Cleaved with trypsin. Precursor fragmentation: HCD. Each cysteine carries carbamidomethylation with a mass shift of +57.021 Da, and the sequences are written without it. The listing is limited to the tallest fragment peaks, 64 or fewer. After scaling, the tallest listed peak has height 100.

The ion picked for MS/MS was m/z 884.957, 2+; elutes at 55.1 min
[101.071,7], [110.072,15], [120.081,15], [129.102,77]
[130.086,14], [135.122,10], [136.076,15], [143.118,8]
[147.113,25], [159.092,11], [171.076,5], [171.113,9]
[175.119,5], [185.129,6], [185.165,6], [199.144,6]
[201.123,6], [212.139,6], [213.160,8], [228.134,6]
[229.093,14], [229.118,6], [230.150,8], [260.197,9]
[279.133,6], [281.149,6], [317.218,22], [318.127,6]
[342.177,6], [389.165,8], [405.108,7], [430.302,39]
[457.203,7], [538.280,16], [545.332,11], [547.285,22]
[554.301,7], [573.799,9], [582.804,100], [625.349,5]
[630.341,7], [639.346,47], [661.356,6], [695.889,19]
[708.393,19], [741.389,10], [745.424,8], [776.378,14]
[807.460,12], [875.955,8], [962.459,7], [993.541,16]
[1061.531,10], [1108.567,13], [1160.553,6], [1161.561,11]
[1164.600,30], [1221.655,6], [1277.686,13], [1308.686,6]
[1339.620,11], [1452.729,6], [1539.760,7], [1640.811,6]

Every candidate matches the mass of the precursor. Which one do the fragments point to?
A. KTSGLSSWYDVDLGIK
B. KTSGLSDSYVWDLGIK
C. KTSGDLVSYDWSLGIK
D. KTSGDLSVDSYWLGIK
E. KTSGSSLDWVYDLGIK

KTSGSSLDWVYDLGIK (E). Matched b and y fragment ions: 12 for A, 12 for B, 9 for C, 9 for D and 19 for E.

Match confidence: secure
Annotation: 147.113 y1, 260.197 y2, 317.218 y3, 430.302 y4, 545.332 y5, 708.393 y6, 807.460 y7, 993.541 y8, 1108.567 y9, 1221.655 y10, 1308.686 y11, 1539.760 y14, 1640.811 y15, 230.150 b2, 661.356 b7, 776.378 b8, 962.459 b9, 1061.531 b10, 1339.620 b12, 129.102 y1-18, 130.086 y1-17, 212.139 b2-18, 875.955 p-18(2+), 136.076 imm Y, 159.092 imm W